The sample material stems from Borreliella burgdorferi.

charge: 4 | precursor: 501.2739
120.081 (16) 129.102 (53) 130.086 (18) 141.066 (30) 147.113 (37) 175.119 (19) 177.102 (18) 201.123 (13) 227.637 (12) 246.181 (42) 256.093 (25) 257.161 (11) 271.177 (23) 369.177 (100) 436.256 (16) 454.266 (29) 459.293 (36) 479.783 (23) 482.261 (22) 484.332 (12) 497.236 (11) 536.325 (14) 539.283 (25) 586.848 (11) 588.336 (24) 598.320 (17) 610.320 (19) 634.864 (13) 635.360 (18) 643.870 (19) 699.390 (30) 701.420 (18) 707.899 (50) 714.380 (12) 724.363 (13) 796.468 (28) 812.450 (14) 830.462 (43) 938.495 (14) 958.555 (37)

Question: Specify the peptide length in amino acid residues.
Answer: Length: 18 residues.

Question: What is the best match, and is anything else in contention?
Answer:
#1 [Acetyl]-IGM[Oxidation]DIGANTLKEIENVVK - fairly high

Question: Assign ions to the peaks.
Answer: {"y1-18": 129.102, "y13^2": 707.899, "y7": 830.462, "y2": 246.181, "y8": 958.555, "y1": 147.113, "y4": 459.293, "y13-17^2": 699.390, "y5": 588.336, "y8^2": 479.783, "y11^2": 643.870, "y11-17^2": 635.360, "y6": 701.420, "y1-17": 130.086, "y9^2": 536.325, "y7-18": 812.450, "y11-18^2": 634.864, "y10^2": 586.848}

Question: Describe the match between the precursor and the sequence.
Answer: +10.6 ppm, based on a calculated m/z of 501.2686.